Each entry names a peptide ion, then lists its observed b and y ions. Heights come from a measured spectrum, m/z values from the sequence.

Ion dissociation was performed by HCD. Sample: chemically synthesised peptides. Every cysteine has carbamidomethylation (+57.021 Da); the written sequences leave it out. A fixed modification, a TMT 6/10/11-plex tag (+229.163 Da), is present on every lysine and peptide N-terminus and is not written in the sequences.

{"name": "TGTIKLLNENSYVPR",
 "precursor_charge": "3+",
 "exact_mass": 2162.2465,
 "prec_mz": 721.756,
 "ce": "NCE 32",
 "peak_list": [[175.119, 25, "y1"], [272.172, 75, "y2"], [331.218, 25, "b1"], [480.318, 75, "b5 2+"], [536.860, 75, "b6 2+"], [593.402, 100, "b7 2+"], [650.424, 50, "b8 2+"], [714.945, 75, "b9 2+"], [735.378, 50, "y6"], [771.966, 25, "b10 2+"], [815.482, 50, "b11 2+"], [897.014, 50, "b12 2+"], [917.025, 25, "y14 2+"], [946.548, 50, "b13 2+"], [978.464, 25, "y8"]]}

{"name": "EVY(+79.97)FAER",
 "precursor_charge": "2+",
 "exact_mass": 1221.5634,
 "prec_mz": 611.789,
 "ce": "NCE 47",
 "peak_list": [[175.119, 100, "y1"], [304.162, 16, "y2"], [359.213, 72, "b1"], [375.199, 12, "y3"], [458.281, 66, "b2"], [522.267, 9, "y4"], [701.311, 45, "b3"], [765.297, 3, "y5"], [848.379, 15, "b4"], [864.365, 7, "y6"], [919.416, 3, "b5"]]}

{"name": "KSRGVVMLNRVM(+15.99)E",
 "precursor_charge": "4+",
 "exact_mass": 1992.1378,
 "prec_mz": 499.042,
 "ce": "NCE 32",
 "peak_list": [[148.060, 40, "y1"], [295.096, 20, "y2"], [362.578, 60, "b6 3+"], [406.258, 100, "b7 3+"], [443.953, 60, "b8 3+"], [444.295, 40, "b4 2+"], [481.967, 40, "b9 3+"], [534.001, 40, "b10 3+"], [543.363, 60, "b6 2+"], [608.884, 60, "b7 2+"], [664.308, 40, "y5"], [777.392, 20, "y6"]]}